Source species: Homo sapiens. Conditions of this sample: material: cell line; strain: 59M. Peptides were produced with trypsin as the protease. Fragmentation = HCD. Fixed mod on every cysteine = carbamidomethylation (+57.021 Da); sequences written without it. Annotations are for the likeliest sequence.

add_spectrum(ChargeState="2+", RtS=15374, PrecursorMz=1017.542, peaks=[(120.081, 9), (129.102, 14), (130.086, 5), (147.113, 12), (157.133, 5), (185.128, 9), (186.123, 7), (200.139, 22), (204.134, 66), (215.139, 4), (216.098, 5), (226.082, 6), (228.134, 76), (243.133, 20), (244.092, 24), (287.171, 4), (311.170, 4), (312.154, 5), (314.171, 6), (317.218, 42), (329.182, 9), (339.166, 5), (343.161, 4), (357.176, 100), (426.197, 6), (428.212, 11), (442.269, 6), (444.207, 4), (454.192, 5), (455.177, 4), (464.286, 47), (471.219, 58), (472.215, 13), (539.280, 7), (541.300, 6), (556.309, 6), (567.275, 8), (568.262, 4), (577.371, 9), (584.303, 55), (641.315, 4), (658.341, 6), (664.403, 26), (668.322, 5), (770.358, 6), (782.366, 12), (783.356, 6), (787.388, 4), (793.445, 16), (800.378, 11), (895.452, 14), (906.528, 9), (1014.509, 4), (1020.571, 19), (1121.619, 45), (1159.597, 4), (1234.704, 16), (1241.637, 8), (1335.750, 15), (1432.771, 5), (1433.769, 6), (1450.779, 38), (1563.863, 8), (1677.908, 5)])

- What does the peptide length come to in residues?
  Length: 18 residues.

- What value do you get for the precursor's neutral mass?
  2033.069 Da; that is (m/z − 1.00728) times 2.

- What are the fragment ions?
  147.11 y1; 204.13 y2; 317.22 y3; 464.29 y4; 577.37 y5; 664.40 y6; 793.45 y7; 906.53 y8; 1020.57 y9; 1121.62 y10; 1234.70 y11; 1335.75 y12; 1450.78 y13; 1563.86 y14; 1677.91 y15; 228.13 b2; 357.18 b3; 471.22 b4; 584.30 b5; 800.38 b7; 1014.51 b9; 1241.64 b11; 129.10 y1-H2O; 130.09 y1-NH3; 186.12 y2-H2O; 1432.77 y13-H2O; 339.17 b3-H2O; 454.19 b4-NH3; 567.28 b5-NH3; 782.37 b7-H2O; 783.36 b7-NH3; 895.45 b8-H2O; 200.14 a2; 329.18 a3; 556.31 a5; 215.14 int. TL; 216.10 int. TN; 226.08 int. EN-H2O; 243.13 int. IE; 244.09 int. EN; 343.16 int. NID; 444.21 int. NIDT; 120.08 immonium F; 1433.77 y13-H2O+i

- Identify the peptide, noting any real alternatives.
  1) (carb)-AIENIDTLTNLESLFLGK - secure

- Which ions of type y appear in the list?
  y1, y2, y3, y4, y5, y6, y7, y8, y9, y10, y11, y12, y13, y14 and y15.

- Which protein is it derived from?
  Protein phosphatase 1 regulatory subunit 7 (PPP1R7, Q15435), residues 200 to 217.

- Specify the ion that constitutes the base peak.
  m/z 357.176 is due to b3, that is, the first 3 residues (AIE), charge 1+.